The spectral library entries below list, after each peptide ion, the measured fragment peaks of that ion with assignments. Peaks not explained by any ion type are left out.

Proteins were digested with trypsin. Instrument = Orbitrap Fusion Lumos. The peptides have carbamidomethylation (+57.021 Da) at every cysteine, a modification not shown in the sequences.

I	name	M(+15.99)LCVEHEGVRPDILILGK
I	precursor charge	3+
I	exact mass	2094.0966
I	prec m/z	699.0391
|| mass || I(rel) || label ||
|| 204.134 || 79 || y2 ||
|| 233.132 || 83 || a2 ||
|| 261.126 || 20 || b2 ||
|| 317.219 || 49 || y3 ||
|| 357.160 || 22 || b3-CH4SO ||
|| 421.159 || 27 || b3 ||
|| 776.864 || 27 || b13^2 ||
|| 1375.642 || 48 || b12-CH4SO ||
|| 1439.637 || 73 || b12 ||
|| 1446.844 || 40 || y13 ||
|| 1488.732 || 31 || b13-CH4SO ||
|| 1575.880 || 43 || y14 ||
|| 1601.800 || 69 || b14-CH4SO ||
|| 1665.804 || 95 || b14 ||
|| 1674.951 || 51 || y15 ||
|| 1714.892 || 28 || b15-CH4SO ||
|| 1778.884 || 39 || b15 ||
|| 1817.954 || 70 || y16-NH3 ||
|| 1834.978 || 100 || y16 ||
Estimated confidence: 0.99

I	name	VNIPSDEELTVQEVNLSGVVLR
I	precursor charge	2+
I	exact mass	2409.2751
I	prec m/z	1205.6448
|| mass || I(rel) || label ||
|| 175.118 || 10 || y1 ||
|| 185.091 || 3 || int(PS) ||
|| 197.092 || 5 || b2-NH3 ||
|| 200.139 || 4 || int(NI-CO) ||
|| 214.118 || 37 || b2 ||
|| 228.135 || 4 || int(NI) ||
|| 282.108 || 5 || int(PSD-H2O) ||
|| 300.119 || 16 || int(PSD) ||
|| 327.203 || 3 || b3 ||
|| 357.176 || 3 || int(VQE) ||
|| 374.118 || 5 || int(DEE) ||
|| 387.268 || 6 || y3 ||
|| 429.161 || 26 || int(PSDE) ||
|| 543.358 || 8 || y5 ||
|| 558.204 || 29 || int(PSDEE) ||
|| 630.392 || 17 || y6 ||
|| 671.289 || 15 || int(PSDEEL) ||
|| 743.474 || 6 || y7 ||
|| 857.516 || 31 || y8 ||
|| 956.585 || 36 || y9 ||
|| 1085.620 || 39 || y10 ||
|| 1195.677 || 4 || y11-H2O ||
|| 1213.682 || 97 || y11 ||
|| 1312.750 || 66 || y12 ||
|| 1413.799 || 100 || y13 ||
|| 1526.884 || 37 || y14 ||
|| 1655.928 || 28 || y15 ||
|| 1784.951 || 8 || y16 ||
|| 1987.032 || 9 || y18 ||
Estimated confidence: 0.99

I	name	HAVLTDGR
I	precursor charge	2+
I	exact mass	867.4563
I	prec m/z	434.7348
|| mass || I(rel) || label ||
|| 110.071 || 100 || imm H ||
|| 112.087 || 12 || imm R-NH3 ||
|| 158.092 || 21 || y1-NH3 ||
|| 175.119 || 68 || y1 ||
|| 181.108 || 33 || a2 ||
|| 209.103 || 60 || b2 ||
|| 215.114 || 8 || y2-NH3 ||
|| 232.140 || 67 || y2 ||
|| 290.161 || 17 || b3-H2O ||
|| 308.171 || 13 || b3 ||
|| 448.213 || 7 || y4 ||
|| 561.297 || 23 || y5 ||
|| 660.366 || 69 || y6 ||
|| 731.402 || 78 || y7 ||
Estimated confidence: 0.99

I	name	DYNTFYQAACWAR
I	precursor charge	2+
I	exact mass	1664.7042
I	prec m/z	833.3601
|| mass || I(rel) || label ||
|| 175.119 || 13 || y1 ||
|| 188.103 || 4 || int(NT-CO) ||
|| 198.088 || 12 || int(NT-H2O) ||
|| 216.098 || 10 || int(NT) ||
|| 221.129 || 3 || int(TF-CO) ||
|| 232.075 || 2 || int(AC) ||
|| 246.156 || 6 || y2 ||
|| 249.124 || 2 || int(TF) ||
|| 251.103 || 47 || a2 ||
|| 278.114 || 5 || int(YN) ||
|| 279.098 || 15 || b2 ||
|| 292.130 || 5 || int(YQ) ||
|| 303.113 || 4 || int(AAC) ||
|| 319.124 || 4 || int(CW-CO) ||
|| 345.157 || 3 || int(NTF-H2O) ||
|| 347.119 || 4 || int(CW) ||
|| 361.151 || 2 || int(YNT-H2O) ||
|| 363.166 || 5 || int(NTF) ||
|| 375.131 || 2 || b3-H2O ||
|| 379.163 || 2 || int(YNT) ||
|| 393.141 || 6 || b3 ||
|| 415.210 || 5 || y3-NH3 ||
|| 418.156 || 5 || int(ACW) ||
|| 432.237 || 8 || y3 ||
|| 476.178 || 17 || b4-H2O ||
|| 489.193 || 2 || int(AACW) ||
|| 494.189 || 8 || b4 ||
|| 575.242 || 6 || y4-NH3 ||
|| 592.267 || 17 || y4 ||
|| 623.246 || 3 || b5-H2O ||
|| 663.305 || 26 || y5 ||
|| 717.310 || 3 || y6-NH3 ||
|| 734.342 || 42 || y6 ||
|| 845.376 || 14 || y7-NH3 ||
|| 862.397 || 56 || y7 ||
|| 1008.436 || 7 || y8-NH3 ||
|| 1025.462 || 100 || y8 ||
|| 1155.506 || 3 || y9-NH3 ||
|| 1172.529 || 50 || y9 ||
|| 1273.579 || 23 || y10 ||
|| 1370.598 || 6 || y11-NH3 ||
|| 1387.624 || 11 || y11 ||
Estimated confidence: 0.99

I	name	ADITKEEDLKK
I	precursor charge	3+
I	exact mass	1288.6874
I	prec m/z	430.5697
|| mass || I(rel) || label ||
|| 129.102 || 100 || y1-H2O ||
|| 130.086 || 16 || y1-NH3 ||
|| 147.113 || 40 || y1 ||
|| 159.076 || 18 || a2 ||
|| 187.071 || 17 || b2 ||
|| 275.208 || 12 || y2 ||
|| 356.109 || 6 || int(EED-H2O) ||
|| 374.121 || 9 || int(EED) ||
|| 388.293 || 14 || y3 ||
|| 487.203 || 5 || int(EEDL) ||
|| 502.216 || 8 || int(KEED) ||
|| 503.320 || 9 || y4 ||
|| 743.387 || 28 || y6-H2O ||
|| 761.403 || 63 || y6 ||
|| 889.499 || 46 || y7 ||
|| 972.544 || 8 || y8-H2O ||
|| 990.550 || 55 || y8 ||
|| 1103.627 || 8 || y9 ||
|| 1218.662 || 11 || y10 ||
Estimated confidence: 0.99